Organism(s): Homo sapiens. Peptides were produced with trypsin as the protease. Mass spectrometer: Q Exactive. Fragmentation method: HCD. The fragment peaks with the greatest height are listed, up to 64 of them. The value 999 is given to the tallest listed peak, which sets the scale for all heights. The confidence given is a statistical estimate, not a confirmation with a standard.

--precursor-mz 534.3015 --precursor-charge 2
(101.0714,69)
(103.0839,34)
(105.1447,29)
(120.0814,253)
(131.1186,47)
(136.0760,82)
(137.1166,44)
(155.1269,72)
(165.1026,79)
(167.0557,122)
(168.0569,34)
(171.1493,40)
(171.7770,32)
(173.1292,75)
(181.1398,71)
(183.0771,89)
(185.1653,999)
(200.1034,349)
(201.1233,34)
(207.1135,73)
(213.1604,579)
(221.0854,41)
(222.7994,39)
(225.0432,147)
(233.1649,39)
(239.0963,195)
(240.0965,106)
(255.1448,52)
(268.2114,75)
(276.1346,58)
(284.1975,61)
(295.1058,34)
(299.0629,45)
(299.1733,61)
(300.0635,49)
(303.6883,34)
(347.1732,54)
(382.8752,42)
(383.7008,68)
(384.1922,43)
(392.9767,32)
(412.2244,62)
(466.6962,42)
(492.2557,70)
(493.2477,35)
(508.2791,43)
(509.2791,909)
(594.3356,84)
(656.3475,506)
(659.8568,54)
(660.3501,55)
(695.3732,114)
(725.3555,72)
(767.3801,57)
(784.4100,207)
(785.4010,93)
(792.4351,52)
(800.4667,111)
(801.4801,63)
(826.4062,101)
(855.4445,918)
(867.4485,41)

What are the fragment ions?
181.1398 y1; 412.2244 y4; 509.2791 y5; 255.1448 y5^2+; 656.3475 y6; 784.4100 y7; 855.4445 y8; 213.1604 b2; 284.1975 b3; 492.2557 y5-17; 767.3801 y7-17; 383.7008 y7-18^2+; 384.1922 y7-17^2+; 185.1653 a2; 200.1034 internal AQ; 276.1346 internal QF; 299.1733 internal VAQ; 347.1732 internal AQF; 101.0714 imm. Q; 120.0814 imm. F

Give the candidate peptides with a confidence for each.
{"LVAQFPSSGR(+6.02)": "99%"}

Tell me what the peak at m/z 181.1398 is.
Assignment for m/z 181.1398: y1, i.e. the last residue (R), charge 1+.